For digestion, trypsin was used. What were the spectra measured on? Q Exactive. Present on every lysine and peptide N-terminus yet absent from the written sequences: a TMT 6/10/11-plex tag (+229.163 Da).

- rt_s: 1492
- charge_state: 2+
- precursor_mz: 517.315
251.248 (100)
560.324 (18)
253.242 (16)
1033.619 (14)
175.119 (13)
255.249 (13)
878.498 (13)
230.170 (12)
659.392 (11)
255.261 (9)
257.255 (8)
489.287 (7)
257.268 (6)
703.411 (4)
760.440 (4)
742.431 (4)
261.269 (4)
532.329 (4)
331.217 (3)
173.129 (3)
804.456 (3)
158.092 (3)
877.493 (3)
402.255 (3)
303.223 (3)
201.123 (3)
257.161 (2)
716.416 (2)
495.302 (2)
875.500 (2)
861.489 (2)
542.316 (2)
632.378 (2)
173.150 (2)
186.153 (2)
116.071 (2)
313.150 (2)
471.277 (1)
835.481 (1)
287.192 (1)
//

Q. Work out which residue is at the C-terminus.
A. R (arginine).

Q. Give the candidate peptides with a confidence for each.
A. TASAVTVR (99%)

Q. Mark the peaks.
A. 560.324: b_4; 1033.619: p; 175.119: y_1; 230.170: tag ion; 659.392: b_5; 489.287: b_3; 703.411: y_7; 760.440: b_6; 742.431: b_6-H2O; 532.329: a_4; 331.217: b_1; 158.092: y_1-NH3; 402.255: b_2; 303.223: a_1; 257.161: y_2-NH3; 542.316: b_4-H2O; 632.378: y_6; 471.277: b_3-H2O

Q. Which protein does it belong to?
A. 60S ribosomal protein L37a (KIW84_025125, A0A9D4YIA8, Pisum sativum), residues 84 to 91 (shared; other genes: 2).